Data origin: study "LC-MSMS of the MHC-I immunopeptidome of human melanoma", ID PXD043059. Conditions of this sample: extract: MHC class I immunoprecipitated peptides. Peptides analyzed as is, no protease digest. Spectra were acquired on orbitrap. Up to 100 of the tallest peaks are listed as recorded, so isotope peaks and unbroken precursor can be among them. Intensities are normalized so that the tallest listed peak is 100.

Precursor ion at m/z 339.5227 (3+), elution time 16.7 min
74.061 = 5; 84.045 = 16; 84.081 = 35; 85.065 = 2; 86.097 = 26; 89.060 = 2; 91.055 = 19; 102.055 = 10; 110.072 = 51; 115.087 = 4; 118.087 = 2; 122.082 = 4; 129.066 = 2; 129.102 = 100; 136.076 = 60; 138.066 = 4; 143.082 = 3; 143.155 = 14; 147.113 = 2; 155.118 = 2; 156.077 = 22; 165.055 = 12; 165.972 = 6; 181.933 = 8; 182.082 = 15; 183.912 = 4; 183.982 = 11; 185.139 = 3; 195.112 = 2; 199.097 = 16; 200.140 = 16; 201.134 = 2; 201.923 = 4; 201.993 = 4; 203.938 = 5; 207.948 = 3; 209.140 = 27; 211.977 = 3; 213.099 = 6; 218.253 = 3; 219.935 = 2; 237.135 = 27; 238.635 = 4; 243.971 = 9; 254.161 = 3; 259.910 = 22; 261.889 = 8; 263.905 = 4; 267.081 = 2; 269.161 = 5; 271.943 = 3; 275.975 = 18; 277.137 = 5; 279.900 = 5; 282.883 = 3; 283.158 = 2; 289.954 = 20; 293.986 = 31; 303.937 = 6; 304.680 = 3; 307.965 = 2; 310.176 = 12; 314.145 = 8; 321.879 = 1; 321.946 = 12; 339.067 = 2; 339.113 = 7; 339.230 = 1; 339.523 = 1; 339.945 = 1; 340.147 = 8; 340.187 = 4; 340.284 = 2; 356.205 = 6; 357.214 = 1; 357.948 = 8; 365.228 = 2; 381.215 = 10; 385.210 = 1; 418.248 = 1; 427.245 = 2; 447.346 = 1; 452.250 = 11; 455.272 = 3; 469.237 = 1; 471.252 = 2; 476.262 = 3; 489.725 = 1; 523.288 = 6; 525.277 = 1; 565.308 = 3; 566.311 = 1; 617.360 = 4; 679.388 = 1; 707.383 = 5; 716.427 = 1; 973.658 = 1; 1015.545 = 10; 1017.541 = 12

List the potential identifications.
HVKEAAAKY (confident)

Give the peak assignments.
* 84.045 = imm. E-18
* 84.081 = imm. K-17
* 102.055 = imm. E
* 110.072 = imm. H
* 136.076 = imm. Y
* 182.082 = y1
* 209.140 = a2
* 237.135 = b2
* 238.635 = b4-18^2
* 283.158 = b5^2
* 310.176 = y2
* 339.523 = p^3
* 357.214 = int(VKE)
* 365.228 = b3
* 381.215 = y3
* 418.248 = b8^2
* 452.250 = y4
* 476.262 = b4-18
* 523.288 = y5
* 565.308 = b5
* 566.311 = b5+i
* 679.388 = a7
* 707.383 = b7

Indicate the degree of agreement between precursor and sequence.
Taking 339.5223 as the calculated m/z, the error equals +1.2 ppm.

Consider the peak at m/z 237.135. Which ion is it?
m/z 237.135: b2, the first 2 residues (HV), charge 1+.

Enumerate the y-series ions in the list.
y1, y2, y3, y4 and y5.

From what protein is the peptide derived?
AH receptor-interacting protein (AIP, O00170), residues 194 to 202.